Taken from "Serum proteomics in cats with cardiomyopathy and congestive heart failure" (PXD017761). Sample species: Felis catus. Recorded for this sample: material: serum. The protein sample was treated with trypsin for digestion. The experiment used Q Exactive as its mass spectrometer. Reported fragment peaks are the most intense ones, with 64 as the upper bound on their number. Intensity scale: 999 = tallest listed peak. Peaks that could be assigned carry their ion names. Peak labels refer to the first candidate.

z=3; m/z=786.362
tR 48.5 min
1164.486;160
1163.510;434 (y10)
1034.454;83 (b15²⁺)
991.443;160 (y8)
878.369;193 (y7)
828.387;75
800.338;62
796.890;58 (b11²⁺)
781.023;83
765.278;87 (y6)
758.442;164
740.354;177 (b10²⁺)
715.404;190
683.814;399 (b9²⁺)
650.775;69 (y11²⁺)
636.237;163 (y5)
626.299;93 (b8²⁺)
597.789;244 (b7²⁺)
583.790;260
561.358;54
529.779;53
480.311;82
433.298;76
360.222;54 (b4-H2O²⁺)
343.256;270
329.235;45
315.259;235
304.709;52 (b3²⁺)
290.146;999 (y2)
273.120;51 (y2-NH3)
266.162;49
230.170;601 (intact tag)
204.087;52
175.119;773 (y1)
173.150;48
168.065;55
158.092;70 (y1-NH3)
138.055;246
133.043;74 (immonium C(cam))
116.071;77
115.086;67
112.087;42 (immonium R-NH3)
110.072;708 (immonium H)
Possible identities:
1. IHK[+229.1629]EC[+57.0215]C[+57.0215]HGDLLEC[+57.0215]ADDR: 0.99
Modifications: a TMT 6/10/11-plex tag on K3, carbamidomethylation on C5, carbamidomethylation on C6 and carbamidomethylation on C13; Calculated monoisotopic mass: 2356.0561 Da; Backbone bonds with an ion: 10 of 16; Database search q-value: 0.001; Source protein: Albumin (ALB, P49064)